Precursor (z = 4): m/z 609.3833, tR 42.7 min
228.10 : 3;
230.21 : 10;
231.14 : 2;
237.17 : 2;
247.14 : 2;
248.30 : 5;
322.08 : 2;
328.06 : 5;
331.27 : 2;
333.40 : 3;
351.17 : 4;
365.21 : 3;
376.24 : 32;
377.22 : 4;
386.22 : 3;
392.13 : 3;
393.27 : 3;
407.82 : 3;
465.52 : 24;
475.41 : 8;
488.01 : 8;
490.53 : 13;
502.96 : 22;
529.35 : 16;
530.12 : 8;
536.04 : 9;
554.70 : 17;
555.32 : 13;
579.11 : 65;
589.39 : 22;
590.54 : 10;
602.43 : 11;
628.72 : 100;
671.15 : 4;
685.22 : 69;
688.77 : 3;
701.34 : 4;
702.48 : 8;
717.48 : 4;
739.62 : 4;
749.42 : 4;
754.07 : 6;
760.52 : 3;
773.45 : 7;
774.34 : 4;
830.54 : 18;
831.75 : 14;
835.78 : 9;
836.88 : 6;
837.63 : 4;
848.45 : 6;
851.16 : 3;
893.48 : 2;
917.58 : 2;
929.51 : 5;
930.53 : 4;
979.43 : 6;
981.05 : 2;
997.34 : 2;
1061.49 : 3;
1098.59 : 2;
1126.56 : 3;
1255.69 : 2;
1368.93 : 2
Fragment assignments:
376.24 → y1 +K(+229.16)
475.41 → y2 +V
589.39 → y3 +N
702.48 → y4 +L
773.45 → y5 +A
830.54 → y6 +G
701.34 → b2 +(+229.16)-NK(+229.16)
407.82 → b3++ +L
529.35 → b5++ +DQ
1255.69 → b7 +VV
628.72 → b7++
1368.93 → b8 +I
685.22 → b8++
536.04 → b10+++ +HV
554.70 → b11+++ +G
465.52 → b4++ or y7++
502.96 → y12+++ or b9+++
579.11 → b6++ or y14+++
377.22 → y1 isotope
774.34 → y5 isotope
Match: (+229.16)-NK(+229.16)LDQVVIHVGALNVK(+229.16) [secure, 99%]
Mods: a TMT 6/10/11-plex tag on the N-terminus, a TMT 6/10/11-plex tag on K2 and a TMT 6/10/11-plex tag on K16 | Formula: C102[13C]12H195N26[15N]3O28 | Intensity explained: 67% | Backbone bonds with an ion: 11 of 15 | Protein: N-acetylneuraminate lyase (Npl, Q9DCJ9) | Protein positions: 76-91 | Taxon: Mus musculus | Residues the ladder does not order: N1-K2, D4-Q5, H9-V10

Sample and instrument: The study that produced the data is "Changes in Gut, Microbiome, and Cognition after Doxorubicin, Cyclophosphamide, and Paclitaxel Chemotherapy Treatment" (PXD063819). Organism: Mus musculus. Proteolytic enzyme: trypsin. The mass spectrometer used for acquisition was Orbitrap Eclipse. Low-resolution MS/MS; allow 0.5 m/z on fragment masses.